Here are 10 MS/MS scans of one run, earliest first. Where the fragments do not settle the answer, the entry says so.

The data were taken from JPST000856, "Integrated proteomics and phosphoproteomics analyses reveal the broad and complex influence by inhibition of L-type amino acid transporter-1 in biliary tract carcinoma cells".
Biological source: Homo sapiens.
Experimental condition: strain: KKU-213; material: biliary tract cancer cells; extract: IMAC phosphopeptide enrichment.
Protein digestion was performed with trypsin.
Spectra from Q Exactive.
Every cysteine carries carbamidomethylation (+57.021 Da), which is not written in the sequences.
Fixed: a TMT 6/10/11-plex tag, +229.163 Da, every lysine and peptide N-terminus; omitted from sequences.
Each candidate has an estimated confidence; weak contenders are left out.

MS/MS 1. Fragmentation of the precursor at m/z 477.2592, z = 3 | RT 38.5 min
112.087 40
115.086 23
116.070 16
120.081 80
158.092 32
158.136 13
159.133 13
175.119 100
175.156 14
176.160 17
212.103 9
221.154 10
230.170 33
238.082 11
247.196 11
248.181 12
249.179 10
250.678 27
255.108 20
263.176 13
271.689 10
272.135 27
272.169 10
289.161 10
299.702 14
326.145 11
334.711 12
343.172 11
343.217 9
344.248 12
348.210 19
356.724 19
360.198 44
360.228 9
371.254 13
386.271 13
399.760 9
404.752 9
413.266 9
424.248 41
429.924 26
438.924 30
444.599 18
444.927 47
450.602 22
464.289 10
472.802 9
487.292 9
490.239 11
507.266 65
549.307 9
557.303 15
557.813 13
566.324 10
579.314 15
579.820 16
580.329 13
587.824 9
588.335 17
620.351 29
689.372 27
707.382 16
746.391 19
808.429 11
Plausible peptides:
1. RRT[Phospho]SLFANR (60%)
2. RRTS[Phospho]LFANR (40%)
Species: Homo sapiens
Labelled peaks, taking the likeliest candidate: y1 = 175.119, Imm-F = 120.081, y4 = 507.266, y3 = 360.198, Imm-R-NH3 = 112.087, cleaved tag = 230.170, y1-NH3 = 158.092, y5 = 620.351, y2-NH3 = 272.135, y6-H2O = 689.372, b4-H3PO4++ = 356.724, prec-H3PO4+++ = 444.599, y6 = 707.382, b1 = 386.271, b2-NH3++ = 263.176, y3-NH3 = 343.172, y4-NH3 = 490.239, b2++ = 271.689, y2 = 289.161, b5-H3PO4++ = 413.266

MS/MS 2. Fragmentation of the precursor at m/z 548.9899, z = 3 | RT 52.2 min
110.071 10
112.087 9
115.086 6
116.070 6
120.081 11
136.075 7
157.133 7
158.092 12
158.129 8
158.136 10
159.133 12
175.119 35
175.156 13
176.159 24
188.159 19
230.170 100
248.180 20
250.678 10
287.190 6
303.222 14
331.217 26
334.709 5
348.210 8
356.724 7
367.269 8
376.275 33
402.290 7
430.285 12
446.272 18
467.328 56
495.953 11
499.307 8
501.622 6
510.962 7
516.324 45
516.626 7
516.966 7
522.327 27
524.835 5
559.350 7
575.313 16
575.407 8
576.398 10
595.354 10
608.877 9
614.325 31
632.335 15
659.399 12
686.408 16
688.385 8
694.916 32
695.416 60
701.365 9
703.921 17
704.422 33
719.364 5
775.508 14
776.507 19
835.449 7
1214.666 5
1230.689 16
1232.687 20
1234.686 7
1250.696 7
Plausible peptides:
1. TVS[Phospho]DSIKK (90%)
2. TVSDS[Phospho]IKK (10%)
Theoretical neutral mass: 1643.9468 Da; Share of listed intensity explained: 31%; Species: Homo sapiens
Labelled peaks, taking the likeliest candidate: cleaved tag = 230.170, y4++ = 467.328, prec-H3PO4+++ = 516.324, y1 = 376.275, b1 = 331.217, a1 = 303.222, b2 = 430.285, b5-H3PO4 = 701.365, b3-H3PO4 = 499.307, y2++ = 367.269, y6-H3PO4++ = 559.350, a2 = 402.290

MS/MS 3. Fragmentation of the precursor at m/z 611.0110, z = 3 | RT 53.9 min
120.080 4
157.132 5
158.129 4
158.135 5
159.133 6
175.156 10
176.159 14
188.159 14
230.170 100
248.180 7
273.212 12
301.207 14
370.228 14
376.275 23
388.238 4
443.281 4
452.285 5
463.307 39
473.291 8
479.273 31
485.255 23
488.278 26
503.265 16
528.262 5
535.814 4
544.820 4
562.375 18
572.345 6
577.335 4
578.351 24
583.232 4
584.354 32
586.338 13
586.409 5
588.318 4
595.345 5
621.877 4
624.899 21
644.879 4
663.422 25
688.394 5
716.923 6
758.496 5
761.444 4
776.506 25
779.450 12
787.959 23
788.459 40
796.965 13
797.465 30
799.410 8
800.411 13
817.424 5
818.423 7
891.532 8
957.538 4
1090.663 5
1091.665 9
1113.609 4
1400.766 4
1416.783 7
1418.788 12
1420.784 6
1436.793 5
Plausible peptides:
1. AS[Phospho]DKDITVSK (99%)
Theoretical neutral mass: 1830.0108 Da; Share of listed intensity explained: 51%; Species: Homo sapiens
Labelled peaks: cleaved tag = 230.170, y2 = 463.307, b5-H3PO4++ = 479.273, y4 = 663.422, y5 = 776.506, prec-H3PO4+++ = 578.351, y1 = 376.275, b3-H3PO4 = 485.255, y7++ = 624.899, y3 = 562.375, b1 = 301.207, b2-H3PO4 = 370.228, b7-H3PO4++ = 586.338, a1 = 273.212, y6 = 891.532, y9-H3PO4++ = 716.923, y5-H2O = 758.496, b5++ = 528.262, b5-H3PO4 = 957.538, int DKD = 588.318, b6-H3PO4++ = 535.814, b3 = 583.232

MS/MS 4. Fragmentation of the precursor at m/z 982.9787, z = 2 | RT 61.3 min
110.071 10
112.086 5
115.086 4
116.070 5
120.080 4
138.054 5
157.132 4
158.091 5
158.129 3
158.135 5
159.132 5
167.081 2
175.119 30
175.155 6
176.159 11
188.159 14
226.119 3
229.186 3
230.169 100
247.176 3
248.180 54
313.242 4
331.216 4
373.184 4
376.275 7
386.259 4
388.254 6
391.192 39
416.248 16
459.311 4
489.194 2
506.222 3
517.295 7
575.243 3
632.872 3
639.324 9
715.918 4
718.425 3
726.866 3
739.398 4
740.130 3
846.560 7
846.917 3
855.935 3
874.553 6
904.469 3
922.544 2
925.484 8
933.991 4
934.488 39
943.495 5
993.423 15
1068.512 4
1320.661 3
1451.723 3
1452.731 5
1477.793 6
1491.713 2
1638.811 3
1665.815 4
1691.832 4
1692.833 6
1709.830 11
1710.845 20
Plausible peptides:
1. WTKPSSFS[Phospho]DSER (50%)
2. WTKPS[Phospho]SFSDSER (25%)
3. WTKPSS[Phospho]FSDSER (25%)
Species: Homo sapiens
Labelled peaks, taking the likeliest candidate: cleaved tag = 230.169, y3 = 391.192, y1 = 175.119, b1 = 416.248, y9-H3PO4 = 993.423, b2 = 517.295, a3 = 846.560, b3 = 874.553, a1 = 388.254, y1-NH3 = 158.091, Imm-R-NH3 = 112.086, prec-H3PO4++ = 933.991, Imm-F = 120.080, y3-H2O = 373.184, y5-H3PO4 = 575.243, y4 = 506.222, y11-H3PO4 = 1451.723, y4-NH3 = 489.194

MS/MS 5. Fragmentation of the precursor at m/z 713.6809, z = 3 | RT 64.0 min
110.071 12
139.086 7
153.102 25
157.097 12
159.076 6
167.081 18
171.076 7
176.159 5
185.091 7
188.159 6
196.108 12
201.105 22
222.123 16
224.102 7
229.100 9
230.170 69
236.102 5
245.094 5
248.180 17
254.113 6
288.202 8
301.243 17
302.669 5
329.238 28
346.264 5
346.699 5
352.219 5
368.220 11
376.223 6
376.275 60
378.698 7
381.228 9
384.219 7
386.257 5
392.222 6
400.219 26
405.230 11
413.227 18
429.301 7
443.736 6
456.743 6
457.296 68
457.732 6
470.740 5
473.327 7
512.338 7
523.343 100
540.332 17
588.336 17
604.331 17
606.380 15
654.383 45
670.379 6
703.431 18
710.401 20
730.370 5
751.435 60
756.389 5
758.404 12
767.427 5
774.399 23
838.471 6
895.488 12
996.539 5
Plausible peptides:
1. VQM[Oxidation]TS[Phospho]PSSTGSPMFK (70%)
2. VQM[Oxidation]T[Phospho]SPSSTGSPMFK (20%)
Species: Homo sapiens
Labelled peaks, taking the likeliest candidate: y2 = 523.343, cleaved tag = 230.170, b2 = 457.296, y1 = 376.275, y4 = 751.435, y3 = 654.383, b1 = 329.238, b5-H3PO4 = 774.399, int PM-CO = 201.105, int PS-H2O = 167.081, b3 = 604.331, a1 = 301.243, b3-CH4SO = 540.332, int PS-CO = 157.097, y6 = 895.488, int PM = 229.100, a2 = 429.301, int PS = 185.091, y4++ = 376.223, y5 = 838.471, int TG = 159.076, y7 = 996.539

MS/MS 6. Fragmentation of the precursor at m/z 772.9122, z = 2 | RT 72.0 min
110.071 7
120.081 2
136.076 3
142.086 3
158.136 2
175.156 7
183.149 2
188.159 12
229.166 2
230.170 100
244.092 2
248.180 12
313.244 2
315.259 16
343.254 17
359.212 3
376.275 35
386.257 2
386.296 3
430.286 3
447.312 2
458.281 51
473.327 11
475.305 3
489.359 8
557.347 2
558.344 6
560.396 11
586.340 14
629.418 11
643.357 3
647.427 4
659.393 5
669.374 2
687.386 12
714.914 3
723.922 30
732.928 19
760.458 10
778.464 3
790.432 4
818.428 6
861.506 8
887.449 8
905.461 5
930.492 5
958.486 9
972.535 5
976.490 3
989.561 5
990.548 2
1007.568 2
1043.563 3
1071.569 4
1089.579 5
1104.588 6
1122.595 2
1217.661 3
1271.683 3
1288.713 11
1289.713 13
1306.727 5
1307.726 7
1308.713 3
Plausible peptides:
1. LDQTMS[Phospho]ALK (98%)
Theoretical neutral mass: 1543.8087 Da; Share of listed intensity explained: 67%; Species: Homo sapiens
Labelled peaks: cleaved tag = 230.170, b2 = 458.281, y1 = 376.275, prec-H3PO4++ = 723.922, b1 = 343.254, a1 = 315.259, b3 = 586.340, b4 = 687.386, y4-H3PO4 = 629.418, y3 = 560.396, y5-H3PO4 = 760.458, b7-H3PO4 = 958.486, y6-H3PO4 = 861.506, y2 = 489.359, b6-H3PO4 = 887.449, a3 = 558.344, y8-H3PO4 = 1104.588, b5 = 818.428, a4 = 659.393, y7-H3PO4 = 989.561, b8-H3PO4 = 1071.569, a5 = 790.432, a2 = 430.286, b4-H2O = 669.374, int DQ = 244.092

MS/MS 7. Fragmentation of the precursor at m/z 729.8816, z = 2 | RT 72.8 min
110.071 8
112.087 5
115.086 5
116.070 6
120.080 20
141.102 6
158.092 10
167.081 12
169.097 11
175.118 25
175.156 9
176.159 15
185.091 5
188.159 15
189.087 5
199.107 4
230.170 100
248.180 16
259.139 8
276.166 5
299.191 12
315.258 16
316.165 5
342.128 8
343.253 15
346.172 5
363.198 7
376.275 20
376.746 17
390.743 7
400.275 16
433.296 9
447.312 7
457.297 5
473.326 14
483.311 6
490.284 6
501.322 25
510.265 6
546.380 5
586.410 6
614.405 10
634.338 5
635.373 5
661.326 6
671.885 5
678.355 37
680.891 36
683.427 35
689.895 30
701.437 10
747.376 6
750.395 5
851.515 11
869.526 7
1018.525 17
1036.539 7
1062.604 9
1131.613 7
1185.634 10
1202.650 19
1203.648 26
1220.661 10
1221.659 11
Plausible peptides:
1. LGTLS[Phospho]PAFSTR (99%)
Theoretical neutral mass: 1457.7482 Da; Share of listed intensity explained: 57%; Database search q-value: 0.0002; Species: Homo sapiens
Labelled peaks: cleaved tag = 230.170, y6 = 678.355, prec-H3PO4++ = 680.891, b5-H3PO4 = 683.427, y1 = 175.118, b3 = 501.322, Imm-F = 120.080, y10-H3PO4 = 1018.525, a1 = 315.258, b2 = 400.275, b1 = 343.253, a3 = 473.326, int PA = 169.097, b7-H3PO4 = 851.515, y1-NH3 = 158.092, b4 = 614.405, y2-NH3 = 259.139, y3 = 363.198, y4 = 510.265, y6-NH3 = 661.326, b3-H2O = 483.311, a4 = 586.410, y7-H3PO4 = 747.376, int PA-CO = 141.102, Imm-R-NH3 = 112.087, y2 = 276.166, int ST = 189.087, y3-NH3 = 346.172, int PAF = 316.165

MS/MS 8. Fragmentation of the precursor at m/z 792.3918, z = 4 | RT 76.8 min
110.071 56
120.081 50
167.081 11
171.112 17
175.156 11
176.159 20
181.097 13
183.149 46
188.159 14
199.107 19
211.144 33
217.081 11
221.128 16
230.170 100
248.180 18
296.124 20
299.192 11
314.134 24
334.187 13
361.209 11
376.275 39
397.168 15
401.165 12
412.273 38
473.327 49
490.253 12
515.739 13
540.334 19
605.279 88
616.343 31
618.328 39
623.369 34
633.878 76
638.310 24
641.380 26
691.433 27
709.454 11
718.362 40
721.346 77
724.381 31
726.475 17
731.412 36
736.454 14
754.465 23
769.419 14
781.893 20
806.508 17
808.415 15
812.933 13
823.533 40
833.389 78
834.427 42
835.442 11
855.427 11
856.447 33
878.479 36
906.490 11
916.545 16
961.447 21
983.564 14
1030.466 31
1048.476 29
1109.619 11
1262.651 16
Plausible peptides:
1. MEDLDQSPLVSSSDS[Phospho]PPRPQPAFK (75%)
2. MEDLDQSPLVSSS[Phospho]DSPPRPQPAFK (20%)
Species: Homo sapiens
Labelled peaks, taking the likeliest candidate: cleaved tag = 230.170, b3 = 605.279, b5 = 833.389, y9++ = 633.878, Imm-F = 120.081, b4 = 718.362, y1 = 376.275, y14-H3PO4++ = 856.447, b7-H2O = 1030.466, b7 = 1048.476, y4 = 691.433, b6 = 961.447, y6 = 916.545, y12-H3PO4++ = 769.419, y13-H3PO4++ = 812.933, b2 = 490.253, b1 = 361.209

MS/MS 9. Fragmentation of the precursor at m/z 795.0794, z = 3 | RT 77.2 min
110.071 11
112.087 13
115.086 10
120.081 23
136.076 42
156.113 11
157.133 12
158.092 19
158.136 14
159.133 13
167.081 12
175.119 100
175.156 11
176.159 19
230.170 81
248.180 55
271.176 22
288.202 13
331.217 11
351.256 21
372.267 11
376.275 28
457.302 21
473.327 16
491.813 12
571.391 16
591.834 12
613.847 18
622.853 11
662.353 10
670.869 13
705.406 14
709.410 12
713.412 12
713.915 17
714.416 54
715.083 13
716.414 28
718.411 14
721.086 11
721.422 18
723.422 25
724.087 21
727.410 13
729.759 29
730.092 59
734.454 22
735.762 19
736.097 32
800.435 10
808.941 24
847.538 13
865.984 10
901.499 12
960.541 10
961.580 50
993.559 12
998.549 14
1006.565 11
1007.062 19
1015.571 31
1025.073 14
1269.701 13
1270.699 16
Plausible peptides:
1. KRTS[Phospho]S[Phospho]EDNLYLAVLR (70%)
2. KRT[Phospho]SS[Phospho]EDNLYLAVLR (20%)
3. KRT[Phospho]S[Phospho]SEDNLYLAVLR (10%)
Species: Homo sapiens
Labelled peaks, taking the likeliest candidate: y1 = 175.119, cleaved tag = 230.170, y8 = 961.580, Imm-Y = 136.076, y6 = 734.454, y2-NH3 = 271.176, b4-H3PO4++ = 457.302, y1-NH3 = 158.092, y5 = 571.391, y7 = 847.538, y2 = 288.202, Imm-R-NH3 = 112.087, b4-H2O = 993.559, b2++ = 372.267

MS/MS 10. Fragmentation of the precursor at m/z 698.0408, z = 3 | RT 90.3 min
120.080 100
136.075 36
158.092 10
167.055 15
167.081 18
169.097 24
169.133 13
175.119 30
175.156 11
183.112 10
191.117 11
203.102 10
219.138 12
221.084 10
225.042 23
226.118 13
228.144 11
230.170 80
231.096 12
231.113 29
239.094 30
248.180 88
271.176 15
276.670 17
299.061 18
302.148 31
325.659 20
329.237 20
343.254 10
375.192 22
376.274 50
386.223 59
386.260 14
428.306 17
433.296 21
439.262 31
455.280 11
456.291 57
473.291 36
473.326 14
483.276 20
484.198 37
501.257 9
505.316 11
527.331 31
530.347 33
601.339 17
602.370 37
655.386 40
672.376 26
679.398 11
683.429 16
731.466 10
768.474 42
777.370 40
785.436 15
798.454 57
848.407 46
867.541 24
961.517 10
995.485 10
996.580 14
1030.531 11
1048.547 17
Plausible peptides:
1. SS[Phospho]PPVAFTEVLQAPAIR (95%)
2. S[Phospho]SPPVAFTEVLQAPAIR (5%)
Theoretical neutral mass: 2091.0968 Da; Share of listed intensity explained: 42%; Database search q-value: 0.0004; Species: Homo sapiens
Labelled peaks, taking the likeliest candidate: Imm-F = 120.080, cleaved tag = 230.170, b2-H3PO4 = 386.223, y4 = 456.291, b6 = 848.407, y7 = 768.474, b5 = 777.370, y6 = 655.386, b2 = 484.198, y5 = 527.331, y4-NH3 = 439.262, y1 = 175.119, y8 = 867.541, b3-H3PO4 = 483.276, y2-NH3 = 271.176, y9 = 996.580, b5-H3PO4 = 679.398, b7 = 995.485, y1-NH3 = 158.092